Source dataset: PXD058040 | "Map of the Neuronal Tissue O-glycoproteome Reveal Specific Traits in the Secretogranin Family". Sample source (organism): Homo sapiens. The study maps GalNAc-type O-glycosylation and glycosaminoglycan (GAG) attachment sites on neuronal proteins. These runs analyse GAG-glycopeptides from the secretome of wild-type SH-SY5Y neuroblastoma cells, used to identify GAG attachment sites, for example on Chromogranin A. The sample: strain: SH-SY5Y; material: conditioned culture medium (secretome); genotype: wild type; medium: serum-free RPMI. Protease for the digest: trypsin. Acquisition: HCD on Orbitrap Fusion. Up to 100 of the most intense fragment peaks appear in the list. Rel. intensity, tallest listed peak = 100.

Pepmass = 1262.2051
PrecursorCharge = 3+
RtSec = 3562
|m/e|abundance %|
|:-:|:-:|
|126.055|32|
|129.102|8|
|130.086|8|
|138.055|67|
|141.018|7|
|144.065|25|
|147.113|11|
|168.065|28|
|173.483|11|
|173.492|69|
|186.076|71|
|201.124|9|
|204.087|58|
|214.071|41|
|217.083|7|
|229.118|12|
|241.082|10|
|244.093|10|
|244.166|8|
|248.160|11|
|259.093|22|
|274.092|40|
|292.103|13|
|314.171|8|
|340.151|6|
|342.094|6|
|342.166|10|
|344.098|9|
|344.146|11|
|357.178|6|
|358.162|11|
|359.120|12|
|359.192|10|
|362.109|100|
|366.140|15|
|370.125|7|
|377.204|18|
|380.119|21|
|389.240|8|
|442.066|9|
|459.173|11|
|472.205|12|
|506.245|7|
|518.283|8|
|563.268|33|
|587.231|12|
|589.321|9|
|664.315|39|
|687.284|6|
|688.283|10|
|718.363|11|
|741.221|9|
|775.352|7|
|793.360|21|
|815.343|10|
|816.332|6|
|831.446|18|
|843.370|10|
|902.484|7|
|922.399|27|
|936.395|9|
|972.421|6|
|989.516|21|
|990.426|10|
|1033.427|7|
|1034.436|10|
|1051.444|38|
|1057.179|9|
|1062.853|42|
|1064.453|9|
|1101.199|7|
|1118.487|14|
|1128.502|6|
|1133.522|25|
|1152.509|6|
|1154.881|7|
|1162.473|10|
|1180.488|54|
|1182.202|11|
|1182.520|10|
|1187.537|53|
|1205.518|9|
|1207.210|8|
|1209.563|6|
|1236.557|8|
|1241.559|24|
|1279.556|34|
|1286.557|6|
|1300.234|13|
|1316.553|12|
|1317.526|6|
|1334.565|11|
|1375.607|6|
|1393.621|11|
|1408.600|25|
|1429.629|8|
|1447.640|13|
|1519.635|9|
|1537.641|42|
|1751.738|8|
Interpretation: M(+15.99)ADIDNK(+57.02)EQSELDQDLDDVEEVEEEETGEETK
Estimated confidence: 0.40
Competing matches: (+57.02)-M(+15.99)ADIDNKEQSELDQDLDDVEEVEEEETGEETK (0.15); M(+15.99)ADID(+57.02)NKEQSELDQDLDDVEEVEEEETGEETK (0.05)
The peaks do not settle the modification site.
Measured neutral mass: 3783.593 Da
What each peak is for the leading candidate: 129.102 [y(1)-H2O]; 130.086 [y(1)-NH3]; 147.113 [y(1)]; 248.160 [y(2)]; 340.151 [int(ELD-H2O)]; 344.146 [int(DID)]; 357.178 [int(LDQ)]; 358.162 [int(ELD)]; 359.120 [int(DQD)]; 359.192 [y(3)-H2O]; 377.204 [y(3)]; 459.173 [int(DLDD)]; 472.205 [int(LDQD)]; 506.245 [y(4)]; 563.268 [y(5)]; 664.315 [y(6)]; 775.352 [y(7)-H2O]; 793.360 [y(7)]; 843.370 [b(7)-H2O]; 922.399 [y(8)]; 990.426 [b(8)]; 1033.427 [y(9)-H2O]; 1051.444 [y(9)]; 1118.487 [b(9)]; 1162.473 [y(10)-H2O]; 1180.488 [y(10)]; 1205.518 [b(10)]; 1279.556 [y(11)]; 1316.553 [b(11)-H2O]; 1317.526 [b(11)-NH3]; 1334.565 [b(11)]; 1408.600 [y(12)]; 1429.629 [b(12)-H2O]; 1447.640 [b(12)]; 1519.635 [y(13)-H2O]; 1537.641 [y(13)]; 1751.738 [y(15)]